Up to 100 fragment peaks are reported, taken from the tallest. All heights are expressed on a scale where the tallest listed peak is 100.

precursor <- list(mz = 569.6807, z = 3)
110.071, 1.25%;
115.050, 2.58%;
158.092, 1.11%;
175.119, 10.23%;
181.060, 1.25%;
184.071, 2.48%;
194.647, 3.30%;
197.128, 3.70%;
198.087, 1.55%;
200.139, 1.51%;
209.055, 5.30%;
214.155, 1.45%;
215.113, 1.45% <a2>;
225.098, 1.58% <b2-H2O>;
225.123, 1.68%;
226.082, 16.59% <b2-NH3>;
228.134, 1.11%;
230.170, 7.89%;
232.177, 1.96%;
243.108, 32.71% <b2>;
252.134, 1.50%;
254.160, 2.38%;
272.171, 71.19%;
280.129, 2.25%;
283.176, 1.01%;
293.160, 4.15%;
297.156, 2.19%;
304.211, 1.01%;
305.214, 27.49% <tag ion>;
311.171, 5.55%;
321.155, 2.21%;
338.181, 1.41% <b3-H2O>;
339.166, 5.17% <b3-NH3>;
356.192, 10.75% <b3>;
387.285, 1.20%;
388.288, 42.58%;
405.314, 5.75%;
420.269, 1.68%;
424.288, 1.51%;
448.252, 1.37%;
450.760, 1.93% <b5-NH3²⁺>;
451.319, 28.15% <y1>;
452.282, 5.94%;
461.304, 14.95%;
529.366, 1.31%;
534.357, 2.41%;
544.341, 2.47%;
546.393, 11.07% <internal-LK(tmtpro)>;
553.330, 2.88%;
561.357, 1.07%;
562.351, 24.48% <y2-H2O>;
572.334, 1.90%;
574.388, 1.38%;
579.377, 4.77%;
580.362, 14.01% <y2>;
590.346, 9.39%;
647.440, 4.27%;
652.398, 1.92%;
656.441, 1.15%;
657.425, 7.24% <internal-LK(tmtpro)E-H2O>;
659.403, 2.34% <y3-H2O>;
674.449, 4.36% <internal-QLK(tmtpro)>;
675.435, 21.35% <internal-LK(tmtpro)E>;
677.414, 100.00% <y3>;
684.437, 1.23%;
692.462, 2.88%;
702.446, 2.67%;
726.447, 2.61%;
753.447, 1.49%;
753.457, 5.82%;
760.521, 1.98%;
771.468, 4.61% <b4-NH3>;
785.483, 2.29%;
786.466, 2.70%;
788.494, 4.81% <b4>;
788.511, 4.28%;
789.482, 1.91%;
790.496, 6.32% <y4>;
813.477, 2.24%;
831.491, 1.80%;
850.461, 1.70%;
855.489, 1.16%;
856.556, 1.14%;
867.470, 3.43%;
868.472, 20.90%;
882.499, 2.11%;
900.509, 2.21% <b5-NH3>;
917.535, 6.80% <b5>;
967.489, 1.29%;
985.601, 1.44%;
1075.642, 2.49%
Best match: NQLK(tmtpro)ELPEK(tmtpro) [99%]
Modified residues: a TMTpro tag on K4 and a TMTpro tag on K9 | Molecular formula: C64[13C]14H133N15[15N]4O22 | Mass error: -1.2 ppm | Share of listed intensity explained: 51% | Source protein: Decorin (Dcn, P28654) | Stretches of unproven order: N1-Q2

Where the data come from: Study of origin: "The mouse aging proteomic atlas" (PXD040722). The analysed material came from Mus musculus. Conditions of this sample: strain: C57BL/6J; genotype: wild type; mixed in run: ages 6, 15, 24 and 30 months. The protein sample was treated with trypsin for digestion. The mass spectrometer was Orbitrap Fusion Lumos.